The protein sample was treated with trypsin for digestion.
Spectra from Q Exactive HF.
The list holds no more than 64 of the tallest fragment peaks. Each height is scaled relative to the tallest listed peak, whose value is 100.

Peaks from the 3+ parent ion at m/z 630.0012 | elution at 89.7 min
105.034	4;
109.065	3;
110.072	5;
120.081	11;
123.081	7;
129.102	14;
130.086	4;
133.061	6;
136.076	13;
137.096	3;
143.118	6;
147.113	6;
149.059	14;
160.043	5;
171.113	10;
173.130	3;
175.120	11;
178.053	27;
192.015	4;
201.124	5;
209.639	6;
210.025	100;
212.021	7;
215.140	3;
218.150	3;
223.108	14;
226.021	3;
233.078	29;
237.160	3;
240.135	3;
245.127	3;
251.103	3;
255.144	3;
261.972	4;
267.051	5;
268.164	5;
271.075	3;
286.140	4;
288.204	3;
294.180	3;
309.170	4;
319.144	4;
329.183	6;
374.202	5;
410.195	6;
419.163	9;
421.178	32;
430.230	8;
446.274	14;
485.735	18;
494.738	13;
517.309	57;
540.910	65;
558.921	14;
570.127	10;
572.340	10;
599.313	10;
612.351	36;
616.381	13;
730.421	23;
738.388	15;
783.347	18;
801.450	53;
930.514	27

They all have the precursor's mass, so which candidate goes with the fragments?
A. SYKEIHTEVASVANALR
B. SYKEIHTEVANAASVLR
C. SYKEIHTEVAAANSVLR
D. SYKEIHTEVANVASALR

D
Matches (b and y ions) = 6 for A, 7 for B, 6 for C and 9 for D.

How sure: confident
Peak identities: y5 517.309 | y8 801.450 | y7 730.421 | b8-H2O^2 485.735 | y4 446.274 | a2 223.108 | y6 616.381 | Y immonium 136.076 | b8^2 494.738 | y1 175.120 | internal-VASA 329.183 | H immonium 110.072 | y2 288.204 | b2 251.103